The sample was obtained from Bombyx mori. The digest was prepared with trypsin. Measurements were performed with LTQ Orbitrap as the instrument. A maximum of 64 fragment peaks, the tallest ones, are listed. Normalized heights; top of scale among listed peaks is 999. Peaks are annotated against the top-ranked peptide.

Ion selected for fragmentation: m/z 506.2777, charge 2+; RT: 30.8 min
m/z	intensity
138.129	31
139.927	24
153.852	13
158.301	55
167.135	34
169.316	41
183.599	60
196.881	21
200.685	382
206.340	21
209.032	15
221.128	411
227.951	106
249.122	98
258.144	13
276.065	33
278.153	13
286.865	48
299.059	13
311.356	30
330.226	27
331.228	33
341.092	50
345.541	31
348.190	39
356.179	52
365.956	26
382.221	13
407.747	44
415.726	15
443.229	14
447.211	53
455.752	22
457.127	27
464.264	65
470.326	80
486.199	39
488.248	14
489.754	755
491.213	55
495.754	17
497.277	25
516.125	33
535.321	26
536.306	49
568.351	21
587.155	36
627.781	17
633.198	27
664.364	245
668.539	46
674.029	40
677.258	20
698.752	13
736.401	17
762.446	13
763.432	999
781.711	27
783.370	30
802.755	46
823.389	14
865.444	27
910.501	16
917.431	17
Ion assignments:
| m/z | ion |
|---|---|
| 763.432 | y6 |
| 221.128 | a2 |
| 664.364 | y5 |
| 249.122 | b2 |
| 536.306 | y4 |
| 348.190 | b3 |
| 865.444 | b7 |
| 497.277 | prec-H2O^2+ |
| 455.752 | y7^2+ |
| 736.401 | b6 |
| 910.501 | y7 |
| 258.144 | y2-H2O |
| 382.221 | y6^2+ |
Proposed sequence: TFVQFLQ[+0.9840]K, 80%; TFVQ[+0.9840]FLQK, 15%
These differ only in where the modification sits.
Neutral mass: 1010.541 Da